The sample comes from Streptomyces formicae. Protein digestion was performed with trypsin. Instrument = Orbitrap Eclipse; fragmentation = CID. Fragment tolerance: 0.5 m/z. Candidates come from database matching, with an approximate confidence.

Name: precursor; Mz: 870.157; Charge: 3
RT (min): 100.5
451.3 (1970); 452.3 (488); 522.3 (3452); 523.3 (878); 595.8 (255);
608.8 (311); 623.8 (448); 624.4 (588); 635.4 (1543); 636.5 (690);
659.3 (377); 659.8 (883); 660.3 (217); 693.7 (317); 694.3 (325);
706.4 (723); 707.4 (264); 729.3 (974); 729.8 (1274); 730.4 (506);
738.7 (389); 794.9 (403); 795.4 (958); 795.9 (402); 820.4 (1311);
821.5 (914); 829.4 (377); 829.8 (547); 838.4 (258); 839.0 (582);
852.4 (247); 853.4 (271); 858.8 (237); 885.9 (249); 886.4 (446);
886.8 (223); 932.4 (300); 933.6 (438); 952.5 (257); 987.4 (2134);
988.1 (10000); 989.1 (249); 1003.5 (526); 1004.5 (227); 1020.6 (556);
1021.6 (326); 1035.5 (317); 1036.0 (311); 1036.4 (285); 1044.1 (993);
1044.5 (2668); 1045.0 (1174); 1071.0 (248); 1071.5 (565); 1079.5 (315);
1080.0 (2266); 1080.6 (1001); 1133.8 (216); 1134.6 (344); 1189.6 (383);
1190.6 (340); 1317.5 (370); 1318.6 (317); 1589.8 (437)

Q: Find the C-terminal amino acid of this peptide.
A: It is lysine (K).

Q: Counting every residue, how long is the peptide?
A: 20 residues in total.

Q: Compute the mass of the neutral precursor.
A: 2607.449 Da = 3 × (m/z − 1.00728).

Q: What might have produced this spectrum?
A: [+304.2071]-AWEQIADAGASALSLNAIAK[+304.2071]
Confidence in the match: almost certain, 99%
Other contenders: none close

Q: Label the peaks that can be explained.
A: 451.3 (y1); 452.3 (y1 13C); 522.3 (y2); 523.3 (y2 13C); 635.4 (y3); 636.5 (y3 13C); 659.8 (b10(2+)); 706.4 (y4); 707.4 (y4 13C); 729.3 (b12-H2O(2+)); 795.4 (b13(2+)); 820.4 (y5); 838.4 (b14(2+)); 932.4 (b5); 933.6 (y6); 987.4 (b17(2+)); 1003.5 (b6); 1004.5 (b6 13C); 1020.6 (y7); 1021.6 (y7 13C); 1044.5 (b18(2+)); 1080.0 (b19(2+)); 1133.8 (y8); 1189.6 (b8); 1190.6 (b8 13C); 1317.5 (b10); 1318.6 (b10 13C)

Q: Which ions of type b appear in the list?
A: b5, b6, b8, b10, b13, b14, b17, b18 and b19.

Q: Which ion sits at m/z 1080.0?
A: m/z 1080.0 is assigned as b19(2+), that is, the first 19 residues (AWEQIADAGASALSLNAIA), charge 2+.

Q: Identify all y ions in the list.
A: y1, y2, y3, y4, y5, y6, y7 and y8.

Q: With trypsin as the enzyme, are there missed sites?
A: Count: 0.